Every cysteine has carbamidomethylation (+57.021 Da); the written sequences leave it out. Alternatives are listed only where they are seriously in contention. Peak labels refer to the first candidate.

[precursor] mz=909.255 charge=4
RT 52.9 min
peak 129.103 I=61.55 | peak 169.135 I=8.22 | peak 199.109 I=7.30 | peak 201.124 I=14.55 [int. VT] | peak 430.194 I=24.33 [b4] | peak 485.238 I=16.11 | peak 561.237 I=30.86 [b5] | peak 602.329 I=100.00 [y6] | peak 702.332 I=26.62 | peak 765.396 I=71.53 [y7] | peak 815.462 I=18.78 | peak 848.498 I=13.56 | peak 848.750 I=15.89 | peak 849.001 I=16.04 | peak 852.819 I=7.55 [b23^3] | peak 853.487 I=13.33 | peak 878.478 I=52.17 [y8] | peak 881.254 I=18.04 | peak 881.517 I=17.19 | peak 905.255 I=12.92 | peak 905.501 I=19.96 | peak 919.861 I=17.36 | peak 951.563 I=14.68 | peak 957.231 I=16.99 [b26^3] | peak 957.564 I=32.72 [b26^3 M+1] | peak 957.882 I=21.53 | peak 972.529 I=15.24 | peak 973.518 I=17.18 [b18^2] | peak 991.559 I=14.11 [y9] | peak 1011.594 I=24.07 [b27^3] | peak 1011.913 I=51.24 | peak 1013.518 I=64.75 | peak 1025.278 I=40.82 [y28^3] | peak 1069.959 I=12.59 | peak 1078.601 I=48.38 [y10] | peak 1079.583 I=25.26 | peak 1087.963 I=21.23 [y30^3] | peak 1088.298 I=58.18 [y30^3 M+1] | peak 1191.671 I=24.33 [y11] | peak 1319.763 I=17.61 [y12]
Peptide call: DEKGMPVTARVVFVFGPDKKLKLSILYPATTGR 90%
Modifications: none | Chemical formula: C167H273N43O45S | Share of listed intensity explained: 56% | Cleavages seen: 11 of 32 | Taxon: Homo sapiens | Observed mass: 3632.991 Da | Residues the ladder does not order: D1-K3, P6-D18, K19-L21, P28-R33

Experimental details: In terms of species, the sample is from Homo sapiens. Cleavage enzyme: trypsin. The peptide ions were fragmented by HCD.